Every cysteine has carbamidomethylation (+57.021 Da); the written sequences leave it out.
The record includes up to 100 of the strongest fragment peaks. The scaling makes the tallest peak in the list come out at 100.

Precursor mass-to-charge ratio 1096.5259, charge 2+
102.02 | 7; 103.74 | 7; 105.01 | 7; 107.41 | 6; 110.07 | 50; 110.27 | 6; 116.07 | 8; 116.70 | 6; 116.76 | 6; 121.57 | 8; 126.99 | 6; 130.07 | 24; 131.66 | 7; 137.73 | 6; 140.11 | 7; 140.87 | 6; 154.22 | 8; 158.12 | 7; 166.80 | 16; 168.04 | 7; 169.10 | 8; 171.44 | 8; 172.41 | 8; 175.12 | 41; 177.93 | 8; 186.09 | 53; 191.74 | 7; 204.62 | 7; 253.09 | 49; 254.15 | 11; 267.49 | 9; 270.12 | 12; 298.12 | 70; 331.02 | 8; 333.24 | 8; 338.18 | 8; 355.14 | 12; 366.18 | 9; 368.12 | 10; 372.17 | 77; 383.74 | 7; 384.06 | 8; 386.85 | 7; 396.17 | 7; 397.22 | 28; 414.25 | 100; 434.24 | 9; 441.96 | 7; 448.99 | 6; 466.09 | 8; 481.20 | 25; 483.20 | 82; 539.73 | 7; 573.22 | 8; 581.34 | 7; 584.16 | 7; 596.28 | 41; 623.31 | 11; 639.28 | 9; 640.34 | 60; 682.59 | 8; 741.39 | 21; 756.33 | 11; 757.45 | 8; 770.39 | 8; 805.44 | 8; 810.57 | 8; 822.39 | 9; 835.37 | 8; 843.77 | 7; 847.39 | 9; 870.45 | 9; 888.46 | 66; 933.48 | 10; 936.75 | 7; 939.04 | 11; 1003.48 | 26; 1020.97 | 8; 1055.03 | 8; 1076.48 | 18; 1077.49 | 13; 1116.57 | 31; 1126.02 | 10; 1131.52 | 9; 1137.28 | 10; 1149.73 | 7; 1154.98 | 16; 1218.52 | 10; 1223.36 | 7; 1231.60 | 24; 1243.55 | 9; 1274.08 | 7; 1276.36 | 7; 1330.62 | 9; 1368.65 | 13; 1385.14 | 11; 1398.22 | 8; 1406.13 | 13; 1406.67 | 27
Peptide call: (pyro)-QWGQLLDHDLDFTPEPAAR
Certainty: confident
Alternative assignments: none found
Modified residues: cyclisation to pyroglutamate on the N-terminus
Chemical formula: C99H142N26O31
Explained intensity: 59%
Bonds covered: 13 of 18
Protein match: Myeloperoxidase (MPO, P05164)
Taxon: Homo sapiens
Neutral mass: 2191.037 Da
Residues the ladder does not order: Q1-W2, L6-D7, P14-E15, P16-A18
Interpreted peaks: 414.25 -> y(4); 483.20 -> b(4); 372.17 -> internal WGQ; 298.12 -> b(2); 888.46 -> y(8); 640.34 -> y(6); 186.09 -> internal GQ; 110.07 -> immonium H; 253.09 -> internal DH; 175.12 -> y(1); 596.28 -> b(5); 1116.57 -> y(10); 397.22 -> y(4)-NH3; 1003.48 -> y(9); 481.20 -> internal LDHD; 1231.60 -> y(11); 741.39 -> y(7); 1076.48 -> b(9); 1368.65 -> y(12); 355.14 -> b(3); 270.12 -> a(2); 368.12 -> internal DHD; 870.45 -> y(8)-H2O; 366.18 -> internal LDH; 169.10 -> internal PA

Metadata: Organism of origin: Homo sapiens. Fragmentation by HCD.